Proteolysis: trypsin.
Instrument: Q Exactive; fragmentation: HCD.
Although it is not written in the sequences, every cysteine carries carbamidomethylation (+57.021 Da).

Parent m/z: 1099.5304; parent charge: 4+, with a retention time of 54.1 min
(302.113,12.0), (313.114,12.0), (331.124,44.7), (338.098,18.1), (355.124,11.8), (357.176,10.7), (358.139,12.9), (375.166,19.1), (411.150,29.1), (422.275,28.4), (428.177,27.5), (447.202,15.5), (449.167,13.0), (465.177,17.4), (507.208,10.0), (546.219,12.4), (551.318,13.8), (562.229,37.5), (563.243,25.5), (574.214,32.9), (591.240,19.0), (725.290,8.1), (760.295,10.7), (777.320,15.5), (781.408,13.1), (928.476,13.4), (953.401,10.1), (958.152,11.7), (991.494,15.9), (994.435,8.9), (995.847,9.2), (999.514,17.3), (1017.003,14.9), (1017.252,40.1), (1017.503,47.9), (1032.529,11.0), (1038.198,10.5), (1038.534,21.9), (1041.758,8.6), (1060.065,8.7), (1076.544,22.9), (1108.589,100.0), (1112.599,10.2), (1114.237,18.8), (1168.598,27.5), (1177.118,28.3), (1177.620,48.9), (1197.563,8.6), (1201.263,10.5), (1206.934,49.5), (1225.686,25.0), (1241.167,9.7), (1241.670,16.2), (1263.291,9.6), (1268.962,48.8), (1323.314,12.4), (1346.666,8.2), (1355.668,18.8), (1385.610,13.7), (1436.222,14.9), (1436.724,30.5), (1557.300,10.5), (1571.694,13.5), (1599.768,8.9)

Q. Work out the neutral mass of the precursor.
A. The calculation (m/z − 1.00728) × 4 returns 4394.092 Da.

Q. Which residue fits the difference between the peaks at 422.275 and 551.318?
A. Spacing 129.043 -> glutamate (E), residue mass 129.043.

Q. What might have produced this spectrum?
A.
#1 TDNPYWDYLDQICTEKHPGSRPPNVADIIAFTEEFKK [high]

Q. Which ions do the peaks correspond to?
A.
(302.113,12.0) int(WD), (313.114,12.0) b3-H2O, (331.124,44.7) b3, (338.098,18.1) ?, (355.124,11.8) ?, (357.176,10.7) int(LDQ), (358.139,12.9) ?, (375.166,19.1) int(NPY), (411.150,29.1) b4-NH3, (422.275,28.4) y3, (428.177,27.5) b4, (447.202,15.5) int(PYW), (449.167,13.0) ?, (465.177,17.4) int(YWD), (507.208,10.0) int(DYLD), (546.219,12.4) ?, (551.318,13.8) y4, (562.229,37.5) int(PYWD), (563.243,25.5) a5, (574.214,32.9) b5-NH3, (591.240,19.0) b5, (725.290,8.1) int(PYWDY), (760.295,10.7) b6-NH3, (777.320,15.5) b6, (781.408,13.1) y6, (928.476,13.4) y7, (953.401,10.1) ?, (958.152,11.7) ?, (991.494,15.9) ?, (994.435,8.9) ?, (995.847,9.2) ?, (999.514,17.3) y8, (1017.003,14.9) y34^4, (1017.252,40.1) y34^4 13C, (1017.503,47.9) y34^4 13C2, (1032.529,11.0) ?, (1038.198,10.5) y27^3, (1038.534,21.9) y27^3 13C, (1041.758,8.6) ?, (1060.065,8.7) y19^2, (1076.544,22.9) y28^3, (1108.589,100.0) y20^2, (1112.599,10.2) y9, (1114.237,18.8) y29^3, (1168.598,27.5) y30^3, (1177.118,28.3) y21^2, (1177.620,48.9) y21^2 13C, (1197.563,8.6) ?, (1201.263,10.5) ?, (1206.934,49.5) y31^3, (1225.686,25.0) y10, (1241.167,9.7) y22^2, (1241.670,16.2) y22^2 13C, (1263.291,9.6) ?, (1268.962,48.8) y32^3, (1323.314,12.4) y33^3, (1346.666,8.2) ?, (1355.668,18.8) y34^3, (1385.610,13.7) ?, (1436.222,14.9) y25^2, (1436.724,30.5) y25^2 13C, (1557.300,10.5) ?, (1571.694,13.5) ?, (1599.768,8.9) ?